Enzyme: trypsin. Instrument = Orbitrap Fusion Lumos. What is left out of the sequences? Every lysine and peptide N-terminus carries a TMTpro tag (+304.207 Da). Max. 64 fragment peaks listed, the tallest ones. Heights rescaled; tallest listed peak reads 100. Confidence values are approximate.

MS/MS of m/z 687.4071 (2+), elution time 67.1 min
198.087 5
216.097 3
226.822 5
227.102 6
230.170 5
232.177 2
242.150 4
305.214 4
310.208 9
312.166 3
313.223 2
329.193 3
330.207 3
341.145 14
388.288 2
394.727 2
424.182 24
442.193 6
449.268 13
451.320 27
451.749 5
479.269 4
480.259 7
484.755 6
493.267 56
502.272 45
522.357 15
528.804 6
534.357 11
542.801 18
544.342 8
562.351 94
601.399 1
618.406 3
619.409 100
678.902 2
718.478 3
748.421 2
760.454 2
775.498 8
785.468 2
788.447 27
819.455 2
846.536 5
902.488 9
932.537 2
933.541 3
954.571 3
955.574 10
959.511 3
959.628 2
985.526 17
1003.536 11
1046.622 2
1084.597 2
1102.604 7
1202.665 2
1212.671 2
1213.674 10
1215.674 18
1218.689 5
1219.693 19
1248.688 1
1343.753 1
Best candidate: DGIASAILPGR - highly likely, 95%
Matched intensity: 18% | Cleavages seen: 5 of 10 | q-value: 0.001 | Observed mass: 1372.800 Da | Residues the ladder does not order: G2-S5, P9-R11
Peak identities:
329.19,y(3)
954.57,y(10)
748.42,b(5)
819.46,b(6)
932.54,b(7)
312.17,y(3)-NH3
449.27,a(2)
562.35,a(3)
678.90,precursor-NH3^2
305.21,cleaved tag